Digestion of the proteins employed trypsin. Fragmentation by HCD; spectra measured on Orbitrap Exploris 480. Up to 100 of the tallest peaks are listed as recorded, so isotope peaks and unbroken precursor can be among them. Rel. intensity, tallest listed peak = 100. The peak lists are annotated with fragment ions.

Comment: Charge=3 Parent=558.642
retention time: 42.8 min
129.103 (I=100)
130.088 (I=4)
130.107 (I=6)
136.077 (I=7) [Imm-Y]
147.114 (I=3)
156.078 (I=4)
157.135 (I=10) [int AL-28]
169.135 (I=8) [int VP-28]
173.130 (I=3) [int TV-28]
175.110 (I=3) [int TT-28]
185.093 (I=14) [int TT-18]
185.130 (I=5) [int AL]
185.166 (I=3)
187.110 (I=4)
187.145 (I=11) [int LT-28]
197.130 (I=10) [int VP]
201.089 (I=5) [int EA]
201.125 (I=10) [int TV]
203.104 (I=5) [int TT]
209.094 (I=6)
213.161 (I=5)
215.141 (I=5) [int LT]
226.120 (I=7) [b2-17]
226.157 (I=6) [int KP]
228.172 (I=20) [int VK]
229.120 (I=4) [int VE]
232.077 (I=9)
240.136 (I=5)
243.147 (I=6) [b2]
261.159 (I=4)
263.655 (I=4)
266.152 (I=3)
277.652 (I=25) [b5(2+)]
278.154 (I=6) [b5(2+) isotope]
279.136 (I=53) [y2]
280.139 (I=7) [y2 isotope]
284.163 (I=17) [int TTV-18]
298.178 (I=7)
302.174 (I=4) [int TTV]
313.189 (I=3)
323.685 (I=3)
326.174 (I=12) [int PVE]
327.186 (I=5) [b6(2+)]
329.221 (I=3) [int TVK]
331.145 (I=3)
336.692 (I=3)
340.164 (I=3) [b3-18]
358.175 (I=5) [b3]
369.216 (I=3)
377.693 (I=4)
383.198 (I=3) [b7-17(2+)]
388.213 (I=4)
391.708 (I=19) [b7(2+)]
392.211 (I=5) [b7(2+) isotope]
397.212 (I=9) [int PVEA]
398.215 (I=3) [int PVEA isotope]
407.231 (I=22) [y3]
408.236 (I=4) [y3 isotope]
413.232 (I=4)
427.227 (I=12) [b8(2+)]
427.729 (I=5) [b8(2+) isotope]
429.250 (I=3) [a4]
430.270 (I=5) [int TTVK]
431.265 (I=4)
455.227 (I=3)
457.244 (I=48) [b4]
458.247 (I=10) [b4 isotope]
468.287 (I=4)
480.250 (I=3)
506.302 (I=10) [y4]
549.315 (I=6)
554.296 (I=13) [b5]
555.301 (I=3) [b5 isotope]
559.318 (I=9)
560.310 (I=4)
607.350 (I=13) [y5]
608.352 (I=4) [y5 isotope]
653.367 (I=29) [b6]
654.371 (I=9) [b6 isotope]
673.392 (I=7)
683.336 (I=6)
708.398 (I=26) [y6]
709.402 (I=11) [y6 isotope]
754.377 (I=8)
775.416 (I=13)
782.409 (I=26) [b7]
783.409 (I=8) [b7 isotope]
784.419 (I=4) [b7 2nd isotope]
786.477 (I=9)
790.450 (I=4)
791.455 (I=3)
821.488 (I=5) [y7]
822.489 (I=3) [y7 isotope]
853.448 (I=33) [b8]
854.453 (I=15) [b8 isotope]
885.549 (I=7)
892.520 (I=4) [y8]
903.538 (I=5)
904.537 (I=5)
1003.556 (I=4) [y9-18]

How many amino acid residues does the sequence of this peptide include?
Its length is 15 residues.

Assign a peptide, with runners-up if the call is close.
NKDVPVEALTTVKPY 0.99